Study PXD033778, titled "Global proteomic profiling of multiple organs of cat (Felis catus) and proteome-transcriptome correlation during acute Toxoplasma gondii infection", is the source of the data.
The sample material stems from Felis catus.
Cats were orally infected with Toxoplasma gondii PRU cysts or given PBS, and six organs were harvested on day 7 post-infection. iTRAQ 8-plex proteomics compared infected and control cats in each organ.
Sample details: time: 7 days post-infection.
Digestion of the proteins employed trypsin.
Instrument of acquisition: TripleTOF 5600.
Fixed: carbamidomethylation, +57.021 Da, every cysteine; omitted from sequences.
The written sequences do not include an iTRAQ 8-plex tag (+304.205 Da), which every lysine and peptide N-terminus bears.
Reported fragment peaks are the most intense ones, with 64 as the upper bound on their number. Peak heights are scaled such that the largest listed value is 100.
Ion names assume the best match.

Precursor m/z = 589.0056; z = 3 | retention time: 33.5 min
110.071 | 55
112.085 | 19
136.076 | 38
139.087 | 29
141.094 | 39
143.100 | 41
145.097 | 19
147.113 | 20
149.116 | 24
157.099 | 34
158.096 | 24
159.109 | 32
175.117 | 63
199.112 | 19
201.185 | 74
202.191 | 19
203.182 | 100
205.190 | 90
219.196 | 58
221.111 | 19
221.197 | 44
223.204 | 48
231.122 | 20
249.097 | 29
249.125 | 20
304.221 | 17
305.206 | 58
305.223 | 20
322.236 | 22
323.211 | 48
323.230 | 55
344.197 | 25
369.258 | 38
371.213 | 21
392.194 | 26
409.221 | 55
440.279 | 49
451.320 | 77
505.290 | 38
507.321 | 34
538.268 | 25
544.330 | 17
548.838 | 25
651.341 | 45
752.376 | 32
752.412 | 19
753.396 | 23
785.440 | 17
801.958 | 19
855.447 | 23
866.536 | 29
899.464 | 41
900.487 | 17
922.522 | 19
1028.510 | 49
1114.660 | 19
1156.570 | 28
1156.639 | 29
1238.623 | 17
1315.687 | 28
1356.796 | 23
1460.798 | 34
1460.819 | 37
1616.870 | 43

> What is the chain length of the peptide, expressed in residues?
It has 9 residues.

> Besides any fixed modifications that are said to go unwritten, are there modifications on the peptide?
The answer is no.

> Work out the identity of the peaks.
175.117,y1
409.221,y3
1028.510,y8
651.341,y5
899.464,y7
369.258,b1^2
507.321,b3^2
392.194,y3-NH3
538.268,y4
548.838,b4-H2O^2
158.096,y1-NH3
1356.796,b6
112.085,immonium R-NH3
1114.660,b4

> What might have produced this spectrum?
KEFTLEFSR
Match confidence: 99%